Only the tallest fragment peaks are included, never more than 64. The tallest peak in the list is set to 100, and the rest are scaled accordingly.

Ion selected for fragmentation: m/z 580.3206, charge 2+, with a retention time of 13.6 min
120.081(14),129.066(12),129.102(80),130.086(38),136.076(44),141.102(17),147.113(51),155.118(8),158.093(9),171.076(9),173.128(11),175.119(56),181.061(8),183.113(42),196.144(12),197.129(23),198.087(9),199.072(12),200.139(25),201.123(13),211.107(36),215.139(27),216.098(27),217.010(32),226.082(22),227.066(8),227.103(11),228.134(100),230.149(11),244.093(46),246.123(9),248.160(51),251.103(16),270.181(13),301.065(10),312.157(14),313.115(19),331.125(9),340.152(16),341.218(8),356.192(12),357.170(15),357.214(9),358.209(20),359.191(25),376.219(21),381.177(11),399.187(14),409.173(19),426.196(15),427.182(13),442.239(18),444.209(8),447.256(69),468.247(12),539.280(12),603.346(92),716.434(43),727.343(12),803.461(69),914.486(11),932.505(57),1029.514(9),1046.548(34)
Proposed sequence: INESIK(+27.99)AQTK (0.90)
Mods: formylation on K6
Mass error: +1.9 ppm
Explained intensity: 71%
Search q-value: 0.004
Interpreted peaks:
129.102 y1-H2O
130.086 y1-NH3
147.113 y1
173.128 internal SI-CO
183.113 internal SI-H2O
200.139 a2
201.123 internal SI
211.107 b2-NH3
216.098 internal NE-CO
226.082 internal NE-H2O
228.134 b2
230.149 y2-H2O
244.093 internal NE
248.160 y2
270.181 internal IK(+27.99)
313.115 internal NES-H2O
331.125 internal NES
340.152 b3-NH3
341.218 internal IK(+27.99)A
356.192 internal K(+27.99)AQ
357.214 internal SIK(+27.99)
358.209 y3-H2O
359.191 y3-NH3
376.219 y3
426.196 b4-H2O
427.182 b4-NH3
444.209 b4
447.256 y4
539.280 b5-H2O
603.346 y5
716.434 y6
803.461 y7
914.486 y8-H2O
932.505 y8
1029.514 y9-NH3
1046.548 y9

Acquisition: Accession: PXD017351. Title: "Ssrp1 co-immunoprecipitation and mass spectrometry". The sample under study is from Mus musculus. The study asks how the histone H2A/H2B chaperone FACT silences endogenous retroviruses in mouse embryonic stem cells. To find Ssrp1 interaction partners, HA-tagged Ssrp1 was immunoprecipitated from mouse embryonic stem cells and compared with cells expressing the HA tag alone. Digestion of the proteins employed trypsin. Instrument = Q Exactive; fragmentation = HCD.